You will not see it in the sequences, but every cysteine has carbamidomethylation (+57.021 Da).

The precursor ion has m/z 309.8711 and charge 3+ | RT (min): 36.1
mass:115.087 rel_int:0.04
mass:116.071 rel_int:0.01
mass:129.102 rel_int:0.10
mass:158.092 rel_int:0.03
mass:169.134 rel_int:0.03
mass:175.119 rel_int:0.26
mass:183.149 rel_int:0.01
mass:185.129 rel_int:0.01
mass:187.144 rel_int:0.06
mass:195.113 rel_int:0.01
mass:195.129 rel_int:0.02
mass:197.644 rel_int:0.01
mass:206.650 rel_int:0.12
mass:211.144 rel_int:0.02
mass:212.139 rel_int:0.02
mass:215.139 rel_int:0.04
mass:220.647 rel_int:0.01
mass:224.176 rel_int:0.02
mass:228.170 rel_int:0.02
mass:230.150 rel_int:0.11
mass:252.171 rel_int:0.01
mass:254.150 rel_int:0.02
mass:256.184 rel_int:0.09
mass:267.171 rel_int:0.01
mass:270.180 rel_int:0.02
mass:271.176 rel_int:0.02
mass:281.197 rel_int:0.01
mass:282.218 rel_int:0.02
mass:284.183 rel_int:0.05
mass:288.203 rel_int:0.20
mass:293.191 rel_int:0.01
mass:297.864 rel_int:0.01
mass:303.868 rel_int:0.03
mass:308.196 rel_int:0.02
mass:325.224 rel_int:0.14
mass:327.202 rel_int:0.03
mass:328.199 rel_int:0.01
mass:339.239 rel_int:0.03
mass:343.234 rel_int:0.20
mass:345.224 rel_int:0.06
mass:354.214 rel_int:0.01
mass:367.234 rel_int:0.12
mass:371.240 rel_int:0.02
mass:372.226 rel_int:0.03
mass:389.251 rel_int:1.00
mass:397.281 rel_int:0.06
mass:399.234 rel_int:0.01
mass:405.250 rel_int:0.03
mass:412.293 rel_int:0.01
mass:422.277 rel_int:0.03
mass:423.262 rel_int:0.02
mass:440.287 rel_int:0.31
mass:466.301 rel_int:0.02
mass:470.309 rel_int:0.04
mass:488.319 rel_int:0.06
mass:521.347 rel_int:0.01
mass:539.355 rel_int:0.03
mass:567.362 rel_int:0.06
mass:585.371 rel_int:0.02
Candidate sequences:
#1 TKLPVTLR 99%
Molecular formula: C42H78N12O11
Monoisotopic mass: 926.5913 Da
Precursor mass error: +0.2 ppm
Share of listed intensity explained: 76%
Backbone bonds with an ion: 6 of 7
Protein match: Conserved oligomeric Golgi complex subunit 3 (COG3, Q96JB2)
Position in protein: 759-766
Species: Homo sapiens
Fragment annotation: {"175.119": "y(1)", "288.203": "y(2)", "389.251": "y(3)", "195.129": "y(3)++", "488.319": "y(4)", "585.371": "y(5)", "293.191": "y(5)++", "230.150": "b(2)", "343.234": "b(3)", "440.287": "b(4)", "220.647": "b(4)++", "539.355": "b(5)", "270.180": "b(5)++", "158.092": "y(1)-NH3", "271.176": "y(2)-NH3", "371.240": "y(3)-H2O", "372.226": "y(3)-NH3", "470.309": "y(4)-H2O", "567.362": "y(5)-H2O", "284.183": "y(5)-H2O++", "212.139": "b(2)-H2O", "325.224": "b(3)-H2O", "422.277": "b(4)-H2O", "423.262": "b(4)-NH3", "521.347": "b(5)-H2O", "412.293": "a(4)", "303.868": "prec-H2O+++", "183.149": "internal LP-CO", "187.144": "internal TL-CO", "211.144": "internal LP", "215.139": "internal TL", "339.239": "internal KLP"}

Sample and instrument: Taxonomy: Homo sapiens. Digestion was done with trypsin. Fragmentation mode: HCD.